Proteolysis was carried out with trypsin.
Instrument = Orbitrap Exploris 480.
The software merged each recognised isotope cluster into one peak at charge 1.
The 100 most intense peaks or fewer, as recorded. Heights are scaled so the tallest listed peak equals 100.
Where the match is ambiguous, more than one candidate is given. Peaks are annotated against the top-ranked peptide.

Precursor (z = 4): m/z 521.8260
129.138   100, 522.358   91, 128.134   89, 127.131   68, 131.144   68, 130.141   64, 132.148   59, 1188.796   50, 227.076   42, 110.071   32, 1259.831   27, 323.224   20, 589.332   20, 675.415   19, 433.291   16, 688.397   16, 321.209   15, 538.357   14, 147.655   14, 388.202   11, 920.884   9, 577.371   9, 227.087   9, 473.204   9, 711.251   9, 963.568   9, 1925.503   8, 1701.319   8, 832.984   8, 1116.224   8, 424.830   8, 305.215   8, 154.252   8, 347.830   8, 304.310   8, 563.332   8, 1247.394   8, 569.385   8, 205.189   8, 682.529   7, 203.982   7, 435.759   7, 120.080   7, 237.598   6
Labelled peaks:
ion	m/z
y(5)	589.332
y(6) +V	688.397
b(3)²⁺ +(tmtpro)-AGK(tmtpro)	433.291
b(5)²⁺ +PL	538.357
b(6) +L	1188.796
b(7) +A	1259.831
imm H	110.071
tag ion	305.215
reporter ion	127.131
reporter ion	128.134
reporter ion	129.138
reporter ion	130.141
reporter ion	131.144
reporter ion	132.148
Call: (tmtpro)-AGK(tmtpro)PLLAHVIETAR (prob. 90%)
Molecular formula: C82[13C]14H164N22[15N]4O24
Calculated mass: 2083.2763 Da
Precursor error: -0.7 ppm
Explained intensity: 61%
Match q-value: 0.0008
Observed mass: 2083.275 Da
Order taken from the database: A1-K3, P4-L5, I10-R14